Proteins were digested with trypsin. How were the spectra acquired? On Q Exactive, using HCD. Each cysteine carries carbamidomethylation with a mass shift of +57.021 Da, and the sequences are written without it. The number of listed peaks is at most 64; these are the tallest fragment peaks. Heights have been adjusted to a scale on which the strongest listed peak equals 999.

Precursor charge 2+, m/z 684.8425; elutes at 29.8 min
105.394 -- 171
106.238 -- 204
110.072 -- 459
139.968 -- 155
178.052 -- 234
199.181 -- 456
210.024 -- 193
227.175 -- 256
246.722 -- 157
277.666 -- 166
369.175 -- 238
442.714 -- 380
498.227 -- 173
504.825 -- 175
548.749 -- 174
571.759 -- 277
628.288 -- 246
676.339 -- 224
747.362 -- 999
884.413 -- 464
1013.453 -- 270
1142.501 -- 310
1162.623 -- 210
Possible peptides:
  LLEEHGAEEVSR | 0.90
Precursor mass error: +1.7 ppm
Bond coverage: 5 of 11
Measured neutral mass: 1367.670 Da
Fragment assignments: [(110.072, "imm H"), (199.181, "a2"), (227.175, "b2"), (442.714, "y8++"), (498.227, "y9-H2O++"), (571.759, "y10++"), (628.288, "y11++"), (676.339, "precursor-NH3++"), (747.362, "y7"), (884.413, "y8"), (1013.453, "y9"), (1142.501, "y10")]